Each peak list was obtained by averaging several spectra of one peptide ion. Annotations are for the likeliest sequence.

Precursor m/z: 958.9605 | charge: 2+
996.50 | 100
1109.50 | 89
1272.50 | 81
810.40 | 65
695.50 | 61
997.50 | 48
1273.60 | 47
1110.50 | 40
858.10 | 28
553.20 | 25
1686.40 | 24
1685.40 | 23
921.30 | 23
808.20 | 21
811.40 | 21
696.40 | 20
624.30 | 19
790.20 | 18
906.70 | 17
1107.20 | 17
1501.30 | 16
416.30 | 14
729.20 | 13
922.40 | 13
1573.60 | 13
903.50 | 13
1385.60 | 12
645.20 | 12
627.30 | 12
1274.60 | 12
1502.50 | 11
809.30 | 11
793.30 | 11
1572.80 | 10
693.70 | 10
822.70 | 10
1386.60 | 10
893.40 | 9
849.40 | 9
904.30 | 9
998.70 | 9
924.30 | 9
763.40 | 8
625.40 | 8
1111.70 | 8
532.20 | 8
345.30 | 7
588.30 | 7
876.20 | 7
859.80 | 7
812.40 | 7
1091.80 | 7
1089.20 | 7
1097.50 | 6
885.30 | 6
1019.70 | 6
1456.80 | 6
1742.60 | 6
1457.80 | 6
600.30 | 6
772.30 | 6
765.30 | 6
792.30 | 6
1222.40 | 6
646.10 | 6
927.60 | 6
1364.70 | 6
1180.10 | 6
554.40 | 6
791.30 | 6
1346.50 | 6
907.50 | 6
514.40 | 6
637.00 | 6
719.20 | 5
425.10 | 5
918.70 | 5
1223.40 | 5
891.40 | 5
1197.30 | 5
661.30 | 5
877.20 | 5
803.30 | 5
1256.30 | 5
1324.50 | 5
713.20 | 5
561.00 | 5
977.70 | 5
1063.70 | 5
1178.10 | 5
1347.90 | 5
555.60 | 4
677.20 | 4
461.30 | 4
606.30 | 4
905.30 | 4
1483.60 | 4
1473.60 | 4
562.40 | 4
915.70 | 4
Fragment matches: {"y3 +IGR": 345.30, "y4 +A": 416.30, "y5 +H": 553.20, "y6 +A": 624.30, "y7 +A": 695.50, "y8 +D": 810.40, "y9 +W": 996.50, "y10 +L": 1109.50, "y11 +Y": 1272.50, "y12 +L": 1385.60, "y12^2+": 693.70, "y13 +A": 1456.80, "y13^2+": 729.20, "y15^2+ +EE": 858.10, "b5": 532.20, "b6 +L": 645.20, "b7 +Y": 808.20, "b8 +L": 921.30, "b9 +W": 1107.20, "b10 +D": 1222.40, "b13 +AAH": 1501.30, "b14 +A": 1572.80, "b16 +IG": 1742.60, "y6-H2O": 606.30, "y7-H2O": 677.20, "y8-H2O": 792.30, "b6-H2O": 627.30, "b7-H2O": 790.20, "b12-H2O": 1346.50, "b13-H2O": 1483.60, "a8": 893.40, "a13": 1473.60, "y14^2+ or y8-NH3": 793.30, "y6 13C": 625.40, "b6 13C": 646.10, "y7 13C": 696.40, "b7-H2O 13C": 791.30, "b7 13C": 809.30, "y8 13C": 811.40, "b8 13C": 922.40, "y9 13C": 997.50, "y10 13C": 1110.50, "b10 13C": 1223.40, "y11 13C": 1273.60, "y12 13C": 1386.60, "y13 13C": 1457.80, "b13 13C": 1502.50}
Candidate sequences:
- SDEEALYLWDAAHAIGR | 99%
Monoisotopic mass: 1915.9064 Da | Share of listed intensity explained: 72% | Bond coverage: 13 of 16 | Stretches of unproven order: S1-D2, I15-G16

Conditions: The sample under study is from Schizosaccharomyces pombe. MS/MS fragmentation: CID. Fragments were measured at unit resolution, so match them within 0.5 m/z.